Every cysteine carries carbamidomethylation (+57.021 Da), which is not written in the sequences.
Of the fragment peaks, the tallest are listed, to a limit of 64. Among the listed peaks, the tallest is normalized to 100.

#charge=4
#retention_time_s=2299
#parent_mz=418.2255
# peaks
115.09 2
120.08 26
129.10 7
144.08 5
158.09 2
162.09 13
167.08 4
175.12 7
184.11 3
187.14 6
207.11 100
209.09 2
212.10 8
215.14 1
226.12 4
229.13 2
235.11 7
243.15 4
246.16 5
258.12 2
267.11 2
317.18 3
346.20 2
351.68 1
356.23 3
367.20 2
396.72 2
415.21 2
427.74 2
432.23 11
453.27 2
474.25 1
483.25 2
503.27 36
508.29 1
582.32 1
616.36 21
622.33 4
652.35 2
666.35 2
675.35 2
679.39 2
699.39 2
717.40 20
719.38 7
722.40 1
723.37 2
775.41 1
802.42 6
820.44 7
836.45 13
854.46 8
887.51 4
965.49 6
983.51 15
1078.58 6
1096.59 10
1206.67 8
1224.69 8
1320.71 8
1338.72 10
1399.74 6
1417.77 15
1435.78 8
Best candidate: SFPNKIEHTIAWAR, 0.99
Modifications: none | Matched intensity: 82% | Cleavages seen: 12 of 13 | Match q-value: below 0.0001 | Protein: Ubiquitin-activating enzyme E1 1 (SMACR_01774, A0A8S9A3E3) | Residues: 613-626 | Taxon: Sordaria macrospora
Fragment matches: immonium F (120.08), y1-NH3 (158.09), y1 (175.12), internal PN-CO (184.11), internal TI-CO (187.14), a2 (207.11), internal PN (212.10), internal TI (215.14), y2-NH3 (229.13), b2 (235.11), internal NK (243.15), y2 (246.16), internal AW (258.12), internal EH (267.11), internal NKI (356.23), y3-NH3 (415.21), y7++ (427.74), y3 (432.23), y8-H2O++ (483.25), y4 (503.27), internal KIEH (508.29), internal PNKIE (582.32), y5 (616.36), y6-H2O (699.39), y6 (717.40), internal PNKIEH (719.38), y7-H2O (836.45), y7 (854.46), y8-H2O (965.49), y8 (983.51), y9-H2O (1078.58), y9 (1096.59), y10-H2O (1206.67), y10 (1224.69), y11-H2O (1320.71), y11 (1338.72), y12-H2O (1417.77), y12 (1435.78)

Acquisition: The biological material was derived from Sordaria macrospora. Recorded for this sample: strain: R19027 (wild type); genotype: wild type; genome: PRJNA391581; material: mycelium; time: 7 days; medium: BMM liquid medium; method: trypsin digestion, pH 8. Protein cleavage by trypsin.